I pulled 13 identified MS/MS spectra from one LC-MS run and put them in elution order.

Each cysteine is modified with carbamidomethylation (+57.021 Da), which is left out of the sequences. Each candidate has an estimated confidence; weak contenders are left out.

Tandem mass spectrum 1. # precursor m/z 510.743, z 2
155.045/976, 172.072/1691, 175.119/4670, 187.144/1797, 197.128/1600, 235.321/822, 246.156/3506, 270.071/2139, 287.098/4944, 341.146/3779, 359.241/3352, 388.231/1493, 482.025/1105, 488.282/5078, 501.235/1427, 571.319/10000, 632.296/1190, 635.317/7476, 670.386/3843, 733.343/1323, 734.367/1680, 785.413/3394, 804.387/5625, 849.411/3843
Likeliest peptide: GNDVM[+15.9949]EIAR (very high)
Molecular formula: C40H69N13O16S | Cleavages seen: 7 of 8
Peak labels:
155.045/976 <b2-NH3>, 172.072/1691 <b2>, 175.119/4670 <y1>, 187.144/1797 <unassigned>, 197.128/1600 <unassigned>, 235.321/822 <unassigned>, 246.156/3506 <y2>, 270.071/2139 <b3-NH3>, 287.098/4944 <b3>, 341.146/3779 <unassigned>, 359.241/3352 <y3>, 388.231/1493 <unassigned>, 482.025/1105 <unassigned>, 488.282/5078 <y4>, 501.235/1427 <unassigned>, 571.319/10000 <y5-CH4SO>, 632.296/1190 <unassigned>, 635.317/7476 <y5>, 670.386/3843 <y6-CH4SO>, 733.343/1323 <unassigned>, 734.367/1680 <unassigned>, 785.413/3394 <y7-CH4SO>, 804.387/5625 <unassigned>, 849.411/3843 <y7>
Likely also present: LTATEDAAAR (2+, m/z 509.76): y4 388.231, y6 632.296, y7 733.343, y8 804.387

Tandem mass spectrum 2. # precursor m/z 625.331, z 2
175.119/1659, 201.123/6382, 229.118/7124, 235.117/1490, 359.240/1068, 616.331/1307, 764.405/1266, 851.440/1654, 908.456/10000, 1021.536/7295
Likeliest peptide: VELGSNQYALR (very high)
Molecular formula: C54H88N16O18 | Cleavages seen: 6 of 10
Peak labels:
175.119/1659 <y1>, 201.123/6382 <a2>, 229.118/7124 <b2>, 235.117/1490 <unassigned>, 359.240/1068 <y3>, 616.331/1307 <precursor-H2O²⁺>, 764.405/1266 <y6>, 851.440/1654 <y7>, 908.456/10000 <y8>, 1021.536/7295 <y9>

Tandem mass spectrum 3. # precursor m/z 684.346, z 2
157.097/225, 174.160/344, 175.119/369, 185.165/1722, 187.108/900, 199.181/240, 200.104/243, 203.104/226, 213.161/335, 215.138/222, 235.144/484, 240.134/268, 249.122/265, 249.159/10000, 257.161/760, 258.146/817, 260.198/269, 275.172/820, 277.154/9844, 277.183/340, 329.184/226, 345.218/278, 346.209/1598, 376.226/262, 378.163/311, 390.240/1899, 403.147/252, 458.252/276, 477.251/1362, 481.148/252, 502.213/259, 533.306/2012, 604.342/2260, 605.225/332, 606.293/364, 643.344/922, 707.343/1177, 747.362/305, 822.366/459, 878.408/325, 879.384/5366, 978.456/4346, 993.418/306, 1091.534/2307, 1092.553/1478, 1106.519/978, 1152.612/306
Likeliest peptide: YLIVGDTEMAQK (very high)
Molecular formula: C60H98N14O20S | Cleavages seen: 9 of 11
Peak labels:
157.097/225 <int(VG)>, 174.160/344 <unassigned>, 175.119/369 <unassigned>, 185.165/1722 <int(IV-CO)>, 187.108/900 <unassigned>, 199.181/240 <unassigned>, 200.104/243 <int(AQ)>, 203.104/226 <unassigned>, 213.161/335 <int(IV)>, 215.138/222 <unassigned>, 235.144/484 <unassigned>, 240.134/268 <unassigned>, 249.122/265 <unassigned>, 249.159/10000 <a2>, 257.161/760 <y2-H2O>, 258.146/817 <y2-NH3>, 260.198/269 <unassigned>, 275.172/820 <y2>, 277.154/9844 <b2>, 277.183/340 <unassigned>, 329.184/226 <y3-NH3>, 345.218/278 <unassigned>, 346.209/1598 <y3>, 376.226/262 <unassigned>, 378.163/311 <unassigned>, 390.240/1899 <b3>, 403.147/252 <int(GDTE)>, 458.252/276 <unassigned>, 477.251/1362 <y4>, 481.148/252 <unassigned>, 502.213/259 <unassigned>, 533.306/2012 <unassigned>, 604.342/2260 <unassigned>, 605.225/332 <unassigned>, 606.293/364 <y5>, 643.344/922 <b6-H2O>, 707.343/1177 <y6>, 747.362/305 <unassigned>, 822.366/459 <y7>, 878.408/325 <unassigned>, 879.384/5366 <y8>, 978.456/4346 <y9>, 993.418/306 <unassigned>, 1091.534/2307 <y10>, 1092.553/1478 <unassigned>, 1106.519/978 <unassigned>, 1152.612/306 <unassigned>

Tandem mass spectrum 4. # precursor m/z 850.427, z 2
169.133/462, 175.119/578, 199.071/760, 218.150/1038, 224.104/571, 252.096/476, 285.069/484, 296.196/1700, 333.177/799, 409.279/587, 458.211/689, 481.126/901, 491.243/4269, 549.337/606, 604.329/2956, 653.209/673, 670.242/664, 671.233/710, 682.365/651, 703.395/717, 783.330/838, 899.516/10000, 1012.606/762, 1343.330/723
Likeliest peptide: ESAGDNNLPVVISADAK (high)
Molecular formula: C71H118N20O28 | Cleavages seen: 7 of 16
Peak labels:
169.133/462 <unassigned>, 175.119/578 <unassigned>, 199.071/760 <b2-H2O>, 218.150/1038 <y2>, 224.104/571 <unassigned>, 252.096/476 <unassigned>, 285.069/484 <unassigned>, 296.196/1700 <int(PVV)>, 333.177/799 <y3>, 409.279/587 <int(LPVV)>, 458.211/689 <unassigned>, 481.126/901 <unassigned>, 491.243/4269 <y5>, 549.337/606 <unassigned>, 604.329/2956 <y6>, 653.209/673 <unassigned>, 670.242/664 <b7-H2O>, 671.233/710 <b7-NH3>, 682.365/651 <unassigned>, 703.395/717 <y7>, 783.330/838 <b8-H2O>, 899.516/10000 <y9>, 1012.606/762 <y10>, 1343.330/723 <unassigned>

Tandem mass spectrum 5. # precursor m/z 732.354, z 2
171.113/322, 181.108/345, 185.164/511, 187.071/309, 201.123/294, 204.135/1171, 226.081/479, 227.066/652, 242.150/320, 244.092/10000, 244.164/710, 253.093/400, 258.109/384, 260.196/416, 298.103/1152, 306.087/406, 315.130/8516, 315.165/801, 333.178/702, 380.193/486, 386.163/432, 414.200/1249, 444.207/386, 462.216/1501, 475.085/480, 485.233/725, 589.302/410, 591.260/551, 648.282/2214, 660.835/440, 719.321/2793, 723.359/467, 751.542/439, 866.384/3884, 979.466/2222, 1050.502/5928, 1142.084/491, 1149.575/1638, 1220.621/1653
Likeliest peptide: DQAVALFAGEEEGK (very high)
Molecular formula: C63H98N16O24 | Cleavages seen: 11 of 13
Peak labels:
171.113/322 <int(AV)>, 181.108/345 <unassigned>, 185.164/511 <unassigned>, 187.071/309 <int(GE)>, 201.123/294 <unassigned>, 204.135/1171 <y2>, 226.081/479 <b2-H2O>, 227.066/652 <b2-NH3>, 242.150/320 <int(AVA)>, 244.092/10000 <b2>, 244.164/710 <unassigned>, 253.093/400 <unassigned>, 258.109/384 <int(AGE)>, 260.196/416 <unassigned>, 298.103/1152 <b3-NH3>, 306.087/406 <unassigned>, 315.130/8516 <b3>, 315.165/801 <y3-H2O>, 333.178/702 <y3>, 380.193/486 <unassigned>, 386.163/432 <unassigned>, 414.200/1249 <b4>, 444.207/386 <y4-H2O>, 462.216/1501 <y4>, 475.085/480 <unassigned>, 485.233/725 <b5>, 589.302/410 <unassigned>, 591.260/551 <y5>, 648.282/2214 <y6>, 660.835/440 <unassigned>, 719.321/2793 <y7>, 723.359/467 <precursor-H2O²⁺>, 751.542/439 <unassigned>, 866.384/3884 <y8>, 979.466/2222 <y9>, 1050.502/5928 <y10>, 1142.084/491 <unassigned>, 1149.575/1638 <y11>, 1220.621/1653 <y12>

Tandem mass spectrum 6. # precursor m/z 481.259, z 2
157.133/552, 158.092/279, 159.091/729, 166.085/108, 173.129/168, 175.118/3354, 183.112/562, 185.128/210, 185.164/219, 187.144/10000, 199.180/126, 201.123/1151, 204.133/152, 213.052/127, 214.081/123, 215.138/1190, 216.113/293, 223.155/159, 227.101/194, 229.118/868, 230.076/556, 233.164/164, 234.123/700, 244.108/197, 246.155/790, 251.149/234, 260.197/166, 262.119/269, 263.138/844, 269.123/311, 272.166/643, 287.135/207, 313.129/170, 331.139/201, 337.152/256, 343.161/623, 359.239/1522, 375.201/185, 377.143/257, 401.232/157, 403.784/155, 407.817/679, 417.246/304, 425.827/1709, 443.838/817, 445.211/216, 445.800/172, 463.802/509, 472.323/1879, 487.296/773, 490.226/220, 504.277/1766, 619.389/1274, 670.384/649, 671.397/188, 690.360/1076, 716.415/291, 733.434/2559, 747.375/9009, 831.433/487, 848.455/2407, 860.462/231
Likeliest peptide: TLGWSLER (very high)
Molecular formula: C43H68N12O13 | Cleavages seen: 6 of 7
Peak labels:
157.133/552 <unassigned>, 158.092/279 <y1-NH3>, 159.091/729 <imm W>, 166.085/108 <unassigned>, 173.129/168 <int(SL-CO)>, 175.118/3354 <y1>, 183.112/562 <int(SL-H2O)>, 185.128/210 <unassigned>, 185.164/219 <unassigned>, 187.144/10000 <a2>, 199.180/126 <unassigned>, 201.123/1151 <int(SL)>, 204.133/152 <unassigned>, 213.052/127 <unassigned>, 214.081/123 <unassigned>, 215.138/1190 <b2>, 216.113/293 <int(GW-CO)>, 223.155/159 <unassigned>, 227.101/194 <unassigned>, 229.118/868 <unassigned>, 230.076/556 <unassigned>, 233.164/164 <unassigned>, 234.123/700 <unassigned>, 244.108/197 <int(GW)>, 246.155/790 <unassigned>, 251.149/234 <unassigned>, 260.197/166 <unassigned>, 262.119/269 <unassigned>, 263.138/844 <unassigned>, 269.123/311 <unassigned>, 272.166/643 <unassigned>, 287.135/207 <y2-NH3>, 313.129/170 <int(GWS-H2O)>, 331.139/201 <int(GWS)>, 337.152/256 <unassigned>, 343.161/623 <unassigned>, 359.239/1522 <unassigned>, 375.201/185 <unassigned>, 377.143/257 <unassigned>, 401.232/157 <unassigned>, 403.784/155 <unassigned>, 407.817/679 <unassigned>, 417.246/304 <y3>, 425.827/1709 <unassigned>, 443.838/817 <unassigned>, 445.211/216 <unassigned>, 445.800/172 <unassigned>, 463.802/509 <unassigned>, 472.323/1879 <unassigned>, 487.296/773 <unassigned>, 490.226/220 <unassigned>, 504.277/1766 <y4>, 619.389/1274 <unassigned>, 670.384/649 <unassigned>, 671.397/188 <unassigned>, 690.360/1076 <y5>, 716.415/291 <unassigned>, 733.434/2559 <unassigned>, 747.375/9009 <y6>, 831.433/487 <unassigned>, 848.455/2407 <unassigned>, 860.462/231 <y7>
Likely also present: IDNFLIAR (2+, m/z 481.28): b2 229.118, y2 246.155, b3 343.161, y3 359.239, y4 472.323, b4 490.226, y5 619.389, y6 733.434

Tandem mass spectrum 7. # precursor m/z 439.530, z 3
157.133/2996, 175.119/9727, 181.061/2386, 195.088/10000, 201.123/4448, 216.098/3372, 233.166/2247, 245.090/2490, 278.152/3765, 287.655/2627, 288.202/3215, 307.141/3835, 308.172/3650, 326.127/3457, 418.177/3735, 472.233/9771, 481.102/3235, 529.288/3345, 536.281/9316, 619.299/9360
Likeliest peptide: TNFGDYFGHMK (high)
Molecular formula: C60H81N15O17S | Cleavages seen: 4 of 10
Peak labels:
157.133/2996 <unassigned>, 175.119/9727 <unassigned>, 181.061/2386 <unassigned>, 195.088/10000 <unassigned>, 201.123/4448 <unassigned>, 216.098/3372 <b2>, 233.166/2247 <unassigned>, 245.090/2490 <unassigned>, 278.152/3765 <y2>, 287.655/2627 <unassigned>, 288.202/3215 <unassigned>, 307.141/3835 <unassigned>, 308.172/3650 <unassigned>, 326.127/3457 <int(GHM)>, 418.177/3735 <unassigned>, 472.233/9771 <y4>, 481.102/3235 <unassigned>, 529.288/3345 <unassigned>, 536.281/9316 <unassigned>, 619.299/9360 <y5>

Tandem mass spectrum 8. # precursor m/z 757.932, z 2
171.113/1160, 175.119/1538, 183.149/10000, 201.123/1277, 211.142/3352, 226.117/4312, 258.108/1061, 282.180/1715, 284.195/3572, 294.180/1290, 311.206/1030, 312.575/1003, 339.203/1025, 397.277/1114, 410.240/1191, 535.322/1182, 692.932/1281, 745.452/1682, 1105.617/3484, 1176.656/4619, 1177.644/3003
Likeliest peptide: GAPIATSATPIAAVFK (high)
Molecular formula: C70H115N17O20 | Cleavages seen: 6 of 15
Peak labels:
171.113/1160 <unassigned>, 175.119/1538 <unassigned>, 183.149/10000 <unassigned>, 201.123/1277 <unassigned>, 211.142/3352 <unassigned>, 226.117/4312 <b3>, 258.108/1061 <unassigned>, 282.180/1715 <int(API)>, 284.195/3572 <unassigned>, 294.180/1290 <y2>, 311.206/1030 <a4>, 312.575/1003 <unassigned>, 339.203/1025 <b4>, 397.277/1114 <unassigned>, 410.240/1191 <b5>, 535.322/1182 <y5>, 692.932/1281 <unassigned>, 745.452/1682 <y7>, 1105.617/3484 <y11>, 1176.656/4619 <y12>, 1177.644/3003 <unassigned>

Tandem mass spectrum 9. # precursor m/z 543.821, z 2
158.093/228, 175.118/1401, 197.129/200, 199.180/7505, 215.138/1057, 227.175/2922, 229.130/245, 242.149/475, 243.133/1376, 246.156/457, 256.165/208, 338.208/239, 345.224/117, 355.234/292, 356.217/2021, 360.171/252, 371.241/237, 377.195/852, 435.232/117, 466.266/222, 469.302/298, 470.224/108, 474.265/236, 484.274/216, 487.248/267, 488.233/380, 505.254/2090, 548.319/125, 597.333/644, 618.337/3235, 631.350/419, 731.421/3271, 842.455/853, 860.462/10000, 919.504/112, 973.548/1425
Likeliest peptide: IIELLQMAR (very high)
Molecular formula: C48H87N13O13S | Cleavages seen: 8 of 8
Peak labels:
158.093/228 <y1-NH3>, 175.118/1401 <y1>, 197.129/200 <unassigned>, 199.180/7505 <a2>, 215.138/1057 <int(IE-CO)>, 227.175/2922 <b2>, 229.130/245 <y2-NH3>, 242.149/475 <int(LQ)>, 243.133/1376 <int(IE)>, 246.156/457 <y2>, 256.165/208 <unassigned>, 338.208/239 <b3-H2O>, 345.224/117 <unassigned>, 355.234/292 <int(LLQ)>, 356.217/2021 <b3>, 360.171/252 <y3-NH3>, 371.241/237 <unassigned>, 377.195/852 <y3>, 435.232/117 <unassigned>, 466.266/222 <unassigned>, 469.302/298 <b4>, 470.224/108 <unassigned>, 474.265/236 <unassigned>, 484.274/216 <int(ELLQ)>, 487.248/267 <unassigned>, 488.233/380 <unassigned>, 505.254/2090 <y4>, 548.319/125 <unassigned>, 597.333/644 <unassigned>, 618.337/3235 <y5>, 631.350/419 <unassigned>, 731.421/3271 <y6>, 842.455/853 <y7-H2O>, 860.462/10000 <y7>, 919.504/112 <unassigned>, 973.548/1425 <y8>

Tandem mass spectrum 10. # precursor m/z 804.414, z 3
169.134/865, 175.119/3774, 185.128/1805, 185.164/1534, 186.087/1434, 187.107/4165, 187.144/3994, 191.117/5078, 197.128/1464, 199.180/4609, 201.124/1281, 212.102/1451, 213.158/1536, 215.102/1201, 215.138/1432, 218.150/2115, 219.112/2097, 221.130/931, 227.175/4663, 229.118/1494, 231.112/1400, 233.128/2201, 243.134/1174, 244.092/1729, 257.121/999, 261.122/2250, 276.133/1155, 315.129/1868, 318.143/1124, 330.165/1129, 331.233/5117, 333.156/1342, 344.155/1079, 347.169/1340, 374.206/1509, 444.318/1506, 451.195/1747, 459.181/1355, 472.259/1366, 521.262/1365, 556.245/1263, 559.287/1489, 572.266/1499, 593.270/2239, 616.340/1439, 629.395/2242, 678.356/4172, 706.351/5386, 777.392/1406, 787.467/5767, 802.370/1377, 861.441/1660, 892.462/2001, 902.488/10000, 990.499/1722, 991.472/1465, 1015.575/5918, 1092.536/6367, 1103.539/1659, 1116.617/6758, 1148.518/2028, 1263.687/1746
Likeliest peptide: AFGGPYIANEQFTLDSANAILAK (very high)
Molecular formula: C110H167N27O34 | Cleavages seen: 15 of 22
Peak labels:
169.134/865 <unassigned>, 175.119/3774 <unassigned>, 185.128/1805 <int(IA)>, 185.164/1534 <unassigned>, 186.087/1434 <int(AN)>, 187.107/4165 <unassigned>, 187.144/3994 <int(TL-CO)>, 191.117/5078 <a2>, 197.128/1464 <int(TL-H2O)>, 199.180/4609 <int(IL-CO)>, 201.124/1281 <y2-NH3>, 212.102/1451 <int(GGP)>, 213.158/1536 <unassigned>, 215.102/1201 <unassigned>, 215.138/1432 <int(TL)>, 218.150/2115 <y2>, 219.112/2097 <b2>, 221.130/931 <unassigned>, 227.175/4663 <int(IL)>, 229.118/1494 <int(LD)>, 231.112/1400 <unassigned>, 233.128/2201 <int(PY-CO)>, 243.134/1174 <unassigned>, 244.092/1729 <int(NE)>, 257.121/999 <int(ANA)>, 261.122/2250 <int(PY)>, 276.133/1155 <b3>, 315.129/1868 <int(ANE)>, 318.143/1124 <int(GPY)>, 330.165/1129 <int(TLD)>, 331.233/5117 <y3>, 333.156/1342 <b4>, 344.155/1079 <int(SANA)>, 347.169/1340 <unassigned>, 374.206/1509 <int(PYI)>, 444.318/1506 <y4>, 451.195/1747 <unassigned>, 459.181/1355 <unassigned>, 472.259/1366 <unassigned>, 521.262/1365 <unassigned>, 556.245/1263 <unassigned>, 559.287/1489 <int(PYIAN)>, 572.266/1499 <unassigned>, 593.270/2239 <b6>, 616.340/1439 <unassigned>, 629.395/2242 <y6>, 678.356/4172 <a7>, 706.351/5386 <b7>, 777.392/1406 <b8>, 787.467/5767 <y8>, 802.370/1377 <unassigned>, 861.441/1660 <unassigned>, 892.462/2001 <unassigned>, 902.488/10000 <y9>, 990.499/1722 <unassigned>, 991.472/1465 <unassigned>, 1015.575/5918 <y10>, 1092.536/6367 <unassigned>, 1103.539/1659 <unassigned>, 1116.617/6758 <y11>, 1148.518/2028 <b11>, 1263.687/1746 <y12>

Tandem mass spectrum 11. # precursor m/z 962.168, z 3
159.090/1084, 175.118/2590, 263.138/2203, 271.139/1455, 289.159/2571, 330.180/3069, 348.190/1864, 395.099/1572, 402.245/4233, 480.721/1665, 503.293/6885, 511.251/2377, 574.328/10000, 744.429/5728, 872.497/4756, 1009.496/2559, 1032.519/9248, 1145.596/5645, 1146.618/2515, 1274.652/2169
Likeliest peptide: FSLINGVLPDANLEQQLCQGIATLNR (high)
Molecular formula: C125H206N36O40S | Cleavages seen: 10 of 25
Peak labels:
159.090/1084 <unassigned>, 175.118/2590 <y1>, 263.138/2203 <unassigned>, 271.139/1455 <int(NGV)>, 289.159/2571 <y2>, 330.180/3069 <b3-H2O>, 348.190/1864 <b3>, 395.099/1572 <unassigned>, 402.245/4233 <y3>, 480.721/1665 <unassigned>, 503.293/6885 <y4>, 511.251/2377 <int(PDANL)>, 574.328/10000 <y5>, 744.429/5728 <y7>, 872.497/4756 <y8>, 1009.496/2559 <unassigned>, 1032.519/9248 <y9>, 1145.596/5645 <y10>, 1146.618/2515 <unassigned>, 1274.652/2169 <unassigned>

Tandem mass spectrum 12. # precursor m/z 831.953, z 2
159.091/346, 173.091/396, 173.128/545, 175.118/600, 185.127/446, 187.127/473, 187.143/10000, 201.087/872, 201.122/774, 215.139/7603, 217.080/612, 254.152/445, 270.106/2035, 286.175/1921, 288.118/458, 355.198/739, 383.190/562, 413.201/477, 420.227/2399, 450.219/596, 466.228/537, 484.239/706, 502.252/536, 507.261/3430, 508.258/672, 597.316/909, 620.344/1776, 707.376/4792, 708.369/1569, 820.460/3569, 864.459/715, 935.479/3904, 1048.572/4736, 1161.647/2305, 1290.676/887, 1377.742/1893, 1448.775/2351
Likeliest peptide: TLASELLDISLSCLK (very high)
Molecular formula: C72H127N17O25S | Cleavages seen: 11 of 14
Peak labels:
159.091/346 <unassigned>, 173.091/396 <unassigned>, 173.128/545 <int(IS-CO)>, 175.118/600 <unassigned>, 185.127/446 <int(LA)>, 187.127/473 <unassigned>, 187.143/10000 <a2>, 201.087/872 <unassigned>, 201.122/774 <int(IS)>, 215.139/7603 <b2>, 217.080/612 <int(SE)>, 254.152/445 <unassigned>, 270.106/2035 <int(ASE-H2O)>, 286.175/1921 <b3>, 288.118/458 <int(ASE)>, 355.198/739 <b4-H2O>, 383.190/562 <unassigned>, 413.201/477 <unassigned>, 420.227/2399 <y3>, 450.219/596 <unassigned>, 466.228/537 <unassigned>, 484.239/706 <b5-H2O>, 502.252/536 <b5>, 507.261/3430 <y4>, 508.258/672 <unassigned>, 597.316/909 <b6-H2O>, 620.344/1776 <y5>, 707.376/4792 <y6>, 708.369/1569 <unassigned>, 820.460/3569 <y7>, 864.459/715 <unassigned>, 935.479/3904 <y8>, 1048.572/4736 <y9>, 1161.647/2305 <y10>, 1290.676/887 <y11>, 1377.742/1893 <y12>, 1448.775/2351 <y13>

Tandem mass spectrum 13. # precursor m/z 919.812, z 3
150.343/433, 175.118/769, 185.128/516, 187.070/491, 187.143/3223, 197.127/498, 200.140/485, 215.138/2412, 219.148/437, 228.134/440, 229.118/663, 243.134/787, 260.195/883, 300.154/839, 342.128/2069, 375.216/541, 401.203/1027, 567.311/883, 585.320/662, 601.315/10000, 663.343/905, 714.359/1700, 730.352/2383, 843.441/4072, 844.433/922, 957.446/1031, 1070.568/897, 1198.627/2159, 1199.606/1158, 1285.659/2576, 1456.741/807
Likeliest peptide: TLADALEGADVFVGLSGANLLEPEDLK (high)
Molecular formula: C122H197N29O43 | Cleavages seen: 12 of 26
Peak labels:
150.343/433 <unassigned>, 175.118/769 <unassigned>, 185.128/516 <int(LA)>, 187.070/491 <int(AD)>, 187.143/3223 <a2>, 197.127/498 <b2-H2O>, 200.140/485 <int(NL-CO)>, 215.138/2412 <b2>, 219.148/437 <unassigned>, 228.134/440 <int(NL)>, 229.118/663 <int(DL)>, 243.134/787 <int(LE)>, 260.195/883 <y2>, 300.154/839 <int(LAD)>, 342.128/2069 <int(PED)>, 375.216/541 <unassigned>, 401.203/1027 <b4>, 567.311/883 <b6-H2O>, 585.320/662 <b6>, 601.315/10000 <y5>, 663.343/905 <unassigned>, 714.359/1700 <b7>, 730.352/2383 <y6>, 843.441/4072 <y7>, 844.433/922 <unassigned>, 957.446/1031 <b10>, 1070.568/897 <y9>, 1198.627/2159 <y11>, 1199.606/1158 <unassigned>, 1285.659/2576 <y12>, 1456.741/807 <unassigned>

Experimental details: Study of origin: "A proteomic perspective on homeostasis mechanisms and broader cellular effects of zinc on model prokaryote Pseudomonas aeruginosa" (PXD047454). The sample analysed here came from Pseudomonas aeruginosa PAO1. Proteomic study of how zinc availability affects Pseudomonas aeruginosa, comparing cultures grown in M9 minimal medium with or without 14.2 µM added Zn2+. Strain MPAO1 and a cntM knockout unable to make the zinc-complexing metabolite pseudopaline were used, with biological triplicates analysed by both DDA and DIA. The sample: material: cells; medium: M9 minimal medium; time: 16 h (mid-log phase). Enzymatic digestion was performed using trypsin. Spectra were acquired on Q Exactive.